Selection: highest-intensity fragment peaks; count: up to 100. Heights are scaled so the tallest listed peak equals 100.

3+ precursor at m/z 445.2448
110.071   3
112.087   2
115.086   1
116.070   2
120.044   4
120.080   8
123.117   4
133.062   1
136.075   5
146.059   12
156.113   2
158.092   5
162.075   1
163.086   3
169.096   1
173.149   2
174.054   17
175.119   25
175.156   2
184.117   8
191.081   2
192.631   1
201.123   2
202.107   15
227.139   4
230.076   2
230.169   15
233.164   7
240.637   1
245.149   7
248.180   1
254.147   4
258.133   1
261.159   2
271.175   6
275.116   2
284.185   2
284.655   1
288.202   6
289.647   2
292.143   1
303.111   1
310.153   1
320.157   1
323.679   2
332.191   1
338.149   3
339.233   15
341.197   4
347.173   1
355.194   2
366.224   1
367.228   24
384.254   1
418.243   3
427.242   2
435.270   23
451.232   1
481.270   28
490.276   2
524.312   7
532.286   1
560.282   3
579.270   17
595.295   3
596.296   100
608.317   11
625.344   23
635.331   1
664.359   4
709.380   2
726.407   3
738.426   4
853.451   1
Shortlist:
1. (+229.16)-HNDIW(+3.99)FIR (90%)
Formula: C59[13C]4H93N16[15N]O15
Monoisotopic mass: 1332.7142 Da
Matched intensity: 71%
Bond coverage: 7 of 7
Source protein: HEBP2 protein (NEMVEDRAFT_v1g125664, A7SP48)
Protein positions: 134-141
Neutral mass: 1332.713 Da
Assignments:
m/z 110.07: imm(H)
m/z 112.09: imm(R-NH3)
m/z 120.08: imm(F)
m/z 158.09: y1-NH3
m/z 175.12: y1
m/z 184.12: b1++
m/z 230.08: ND internal
m/z 230.17: whole tag
m/z 233.16: FI-CO internal
m/z 261.16: FI internal
m/z 271.18: y2-NH3
m/z 288.20: y2
m/z 289.65: b3-H2O++
m/z 310.15: W(+3.99)F-CO internal
m/z 338.15: W(+3.99)F internal
m/z 339.23: a1
m/z 355.19: b4++
m/z 367.23: b1
m/z 418.24: y3-NH3
m/z 435.27: y3
m/z 451.23: IW(+3.99)F internal
m/z 481.27: b2
m/z 579.27: b3-NH3
m/z 596.30: b3
m/z 608.32: y4-NH3
m/z 625.34: y4
m/z 709.38: b4
m/z 738.43: y5
m/z 853.45: y6

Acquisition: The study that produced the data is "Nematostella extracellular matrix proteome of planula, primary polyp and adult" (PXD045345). The sample analysed here came from Nematostella vectensis. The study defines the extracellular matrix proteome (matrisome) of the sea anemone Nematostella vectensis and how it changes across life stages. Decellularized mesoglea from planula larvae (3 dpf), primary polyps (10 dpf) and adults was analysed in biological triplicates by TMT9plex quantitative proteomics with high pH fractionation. Conditions of this sample: material: decellularized mesoglea (extracellular matrix). Proteolysis: trypsin. Instrument | Q Exactive.